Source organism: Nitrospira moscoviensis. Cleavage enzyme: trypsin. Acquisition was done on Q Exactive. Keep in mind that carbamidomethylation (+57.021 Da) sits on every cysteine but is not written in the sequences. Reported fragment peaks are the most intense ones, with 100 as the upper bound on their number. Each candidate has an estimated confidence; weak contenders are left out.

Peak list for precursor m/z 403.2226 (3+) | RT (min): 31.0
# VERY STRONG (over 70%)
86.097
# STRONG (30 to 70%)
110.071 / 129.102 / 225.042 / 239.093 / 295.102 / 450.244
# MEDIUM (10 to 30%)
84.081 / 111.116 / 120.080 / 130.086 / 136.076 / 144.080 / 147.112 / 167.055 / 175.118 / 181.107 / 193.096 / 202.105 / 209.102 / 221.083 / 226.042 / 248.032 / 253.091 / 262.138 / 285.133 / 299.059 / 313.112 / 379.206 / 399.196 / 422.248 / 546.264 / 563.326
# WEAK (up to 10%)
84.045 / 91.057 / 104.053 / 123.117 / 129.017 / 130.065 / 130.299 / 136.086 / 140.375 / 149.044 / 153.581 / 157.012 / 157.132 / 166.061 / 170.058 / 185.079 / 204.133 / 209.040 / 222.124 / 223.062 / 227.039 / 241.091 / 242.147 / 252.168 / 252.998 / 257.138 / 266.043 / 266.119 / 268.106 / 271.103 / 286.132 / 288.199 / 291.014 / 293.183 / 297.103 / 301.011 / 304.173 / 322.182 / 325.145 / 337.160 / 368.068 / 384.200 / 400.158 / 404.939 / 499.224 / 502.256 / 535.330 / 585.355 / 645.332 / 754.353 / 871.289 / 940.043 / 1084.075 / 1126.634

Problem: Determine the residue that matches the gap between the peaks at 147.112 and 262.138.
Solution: It works out to 115.026, which fits aspartate (D) (residue mass 115.027).

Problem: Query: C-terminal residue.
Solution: K (lysine).

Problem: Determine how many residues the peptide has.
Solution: Peptide length = 11 residues.

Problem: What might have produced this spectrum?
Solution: HALGAIVFHDK
Match confidence: 0.99

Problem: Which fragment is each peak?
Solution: y1+ = 147.112, y2+ = 262.138, y3+ = 399.196, y4+ = 546.264, y5+ = 645.332, b2+ = 209.102, b3+ = 322.182, b4+ = 379.206, b5+ = 450.244, b6+ = 563.326, y1-H2O+ = 129.102, y1-NH3+ = 130.086, b3-H2O+ = 304.173, a2+ = 181.107, a5+ = 422.248, a6+ = 535.330, internal ALG = 242.147, internal VFH = 384.200, internal FHD = 400.158, internal VFHD = 499.224, immonium K-NH3 = 84.081, immonium L/I = 86.097, immonium H = 110.071, immonium F = 120.080

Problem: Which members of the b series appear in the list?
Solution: b2, b3, b4, b5 and b6.

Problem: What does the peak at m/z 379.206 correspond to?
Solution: The m/z 379.206 peak is b4+, meaning the first 4 residues (HALG), charge 1+.